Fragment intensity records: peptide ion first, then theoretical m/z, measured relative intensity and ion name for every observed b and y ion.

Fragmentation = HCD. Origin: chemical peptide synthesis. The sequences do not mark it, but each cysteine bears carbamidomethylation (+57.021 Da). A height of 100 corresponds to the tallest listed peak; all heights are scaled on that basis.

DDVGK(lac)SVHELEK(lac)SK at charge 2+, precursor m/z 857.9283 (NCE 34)
1) 147.113[25] <y1>
2) 231.061[41] <b2>
3) 234.145[57] <y2>
4) 330.130[24] <b3>
5) 387.151[10] <b4>
6) 434.261[52] <y3>
7) 471.748[11] <y7^2>
8) 563.304[30] <y4>
9) 564.798[6] <y9^2>
10) 587.267[18] <b5>
11) 664.856[15] <y10^2>
12) 674.299[10] <b6>
13) 676.388[38] <y5>
14) 693.367[42] <y11^2>
15) 742.901[38] <y12^2>
16) 800.415[4] <y13^2>
17) 805.430[42] <y6>
18) 910.427[17] <b8>
19) 942.489[100] <y7>
20) 1039.469[21] <b9>
21) 1041.557[26] <y8>
22) 1128.589[89] <y9>
23) 1152.553[21] <b10>
24) 1281.596[29] <b11>
25) 1328.706[11] <y10>
26) 1385.727[38] <y11>
27) 1481.712[10] <b12>

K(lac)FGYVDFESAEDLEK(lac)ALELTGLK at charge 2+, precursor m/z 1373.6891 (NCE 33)
1) 147.113[15] <y1>
2) 260.197[10] <y2>
3) 317.218[18] <y3>
4) 348.192[54] <b2>
5) 405.213[100] <b3>
6) 418.266[26] <y4>
7) 531.350[28] <y5>
8) 568.277[24] <b4>
9) 660.393[29] <y6>
10) 667.345[8] <b5>
11) 773.477[28] <y7>
12) 782.372[10] <b6>
13) 844.514[37] <y8>
14) 929.440[5] <b7>
15) 1044.630[23] <y9>
16) 1173.672[18] <y10>
17) 1286.757[12] <y11>
18) 1401.784[10] <y12>
19) 1530.826[18] <y13>
20) 1601.863[9] <y14>
21) 1688.895[18] <y15>
22) 1817.938[10] <y16>
23) 1965.006[6] <y17>

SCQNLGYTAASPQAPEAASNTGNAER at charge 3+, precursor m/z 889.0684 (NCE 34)
1) 175.119[12] <y1>
2) 248.070[7] <b2>
3) 304.162[3] <y2>
4) 375.199[4] <y3>
5) 376.129[3] <b3>
6) 489.242[2] <y4>
7) 490.171[8] <b4>
8) 546.263[10] <y5>
9) 603.255[13] <b5>
10) 608.781[16] <y12^2>
11) 644.300[3] <y13^2>
12) 647.311[8] <y6>
13) 660.277[2] <b6>
14) 756.856[9] <y15^2>
15) 761.354[10] <y7>
16) 823.340[2] <b7>
17) 848.386[30] <y8>
18) 919.423[24] <y9>
19) 924.388[2] <b8>
20) 990.460[27] <y10>
21) 1066.462[4] <b10>
22) 1119.503[11] <y11>
23) 1153.494[3] <b11>
24) 1216.555[100] <y12>
25) 1287.592[20] <y13>
26) 1289.583[2] <y25^2>
27) 1415.651[4] <y14>
28) 1512.704[14] <y15>
29) 1599.736[2] <y16>

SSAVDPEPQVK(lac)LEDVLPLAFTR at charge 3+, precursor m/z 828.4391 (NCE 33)
1) 175.071[6] <b2>
2) 175.119[32] <y1>
3) 246.108[21] <b3>
4) 345.177[6] <b4>
5) 352.708[12] <y6^2>
6) 423.235[10] <y3>
7) 460.204[13] <b5>
8) 494.272[16] <y4>
9) 607.356[7] <y5>
10) 686.299[12] <b7>
11) 704.409[100] <y6>
12) 817.493[34] <y7>
13) 911.411[6] <b9>
14) 916.561[12] <y8>
15) 1010.479[8] <b10>
16) 1031.588[19] <y9>
17) 1160.631[37] <y10>
18) 1210.595[7] <b11>
19) 1273.715[24] <y11>
20) 1323.679[6] <b12>
21) 1473.831[6] <y12>

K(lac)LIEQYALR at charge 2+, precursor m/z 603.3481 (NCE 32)
1) 175.119[55] <y1>
2) 288.203[14] <y2>
3) 314.207[54] <b2>
4) 359.240[15] <y3>
5) 427.292[32] <b3>
6) 503.290[2] <y8^2>
7) 522.303[12] <y4>
8) 556.334[12] <b4>
9) 650.362[29] <y5>
10) 779.405[57] <y6>
11) 892.489[100] <y7>
12) 1005.573[32] <y8>